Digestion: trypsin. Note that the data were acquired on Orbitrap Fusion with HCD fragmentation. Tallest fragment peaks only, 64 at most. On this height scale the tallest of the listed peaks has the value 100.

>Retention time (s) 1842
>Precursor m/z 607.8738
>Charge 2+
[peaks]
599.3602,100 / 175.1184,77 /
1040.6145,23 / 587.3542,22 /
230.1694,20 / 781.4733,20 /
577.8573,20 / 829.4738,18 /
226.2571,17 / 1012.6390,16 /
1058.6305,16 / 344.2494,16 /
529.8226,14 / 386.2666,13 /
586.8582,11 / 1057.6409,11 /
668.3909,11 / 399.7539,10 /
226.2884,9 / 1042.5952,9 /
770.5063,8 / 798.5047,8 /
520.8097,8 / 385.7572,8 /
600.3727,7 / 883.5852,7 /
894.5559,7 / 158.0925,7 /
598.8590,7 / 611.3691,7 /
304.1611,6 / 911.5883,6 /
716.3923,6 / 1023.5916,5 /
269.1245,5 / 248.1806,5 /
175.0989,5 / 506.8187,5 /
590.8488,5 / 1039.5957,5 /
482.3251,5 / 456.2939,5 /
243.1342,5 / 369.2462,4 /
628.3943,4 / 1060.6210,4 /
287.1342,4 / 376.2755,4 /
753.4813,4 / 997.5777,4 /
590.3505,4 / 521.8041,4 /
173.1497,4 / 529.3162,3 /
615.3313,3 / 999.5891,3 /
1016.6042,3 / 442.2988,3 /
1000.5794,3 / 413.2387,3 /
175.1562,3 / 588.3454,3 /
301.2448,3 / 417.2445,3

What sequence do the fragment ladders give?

The precursor ion (m/z 607.8738, charge 2+) has a neutral mass of 1213.733 Da.

y series, C-terminal residue first, counted from water plus a proton (19.018):
y1 175.1184: +156.1006 = R
y2 304.1611: +129.0427 = E
y3 417.2445: +113.0834 = L/I
y5 587.3542: +170.1097 = possibly A + V, or G + L/I
y6 716.3923: +129.0381 = E
y7 829.4738: +113.0815 = L/I
Between the last y ion and the whole peptide (MH+): 385.27 = R with the terminal +229.16

The b ions, taken from the N-terminus, build up from a proton (1.007):
b1 386.2666: +385.2593 = R with the terminal +229.16
b3 628.3943: +242.1277 = possibly E + L/I
b5 798.5047: +170.1104 = possibly A + V, or G + L/I
b6 911.5883: +113.0836 = L/I
b7 1040.6145: +129.0262 = E
Interval from the last b ion to the full peptide (MH+ less H2O): 156.12 = R

Putting the steps together: [+229.1629]-RLE<gap 170.1104>LER. This is not a full sequence. Mass does not tell L from I, so L stands for either.

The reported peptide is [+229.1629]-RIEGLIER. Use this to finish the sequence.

170.1104 = GL (calculated 170.106)
Peptide mass: 1213.735 Da (calculated).

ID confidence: 0.98
Peak assignments: {"175.1184": "y1", "304.1611": "y2", "417.2445": "y3", "587.3542": "y5", "716.3923": "y6", "829.4738": "y7", "386.2666": "b1", "628.3943": "b3", "798.5047": "b5", "399.7539": "b5^2+", "911.5883": "b6", "456.2939": "b6^2+", "1040.6145": "b7", "520.8097": "b7^2+", "158.0925": "y1-NH3", "287.1342": "y2-NH3", "482.3251": "b2-NH3", "611.3691": "b3-NH3", "668.3909": "b4-NH3", "781.4733": "b5-NH3", "894.5559": "b6-NH3", "1023.5916": "b7-NH3", "770.5063": "a5", "883.5852": "a6", "598.8590": "prec-H2O^2+", "599.3602": "prec-NH3^2+", "243.1342": "internal-IE", "413.2387": "internal-IEGL", "230.1694": "intact tag"}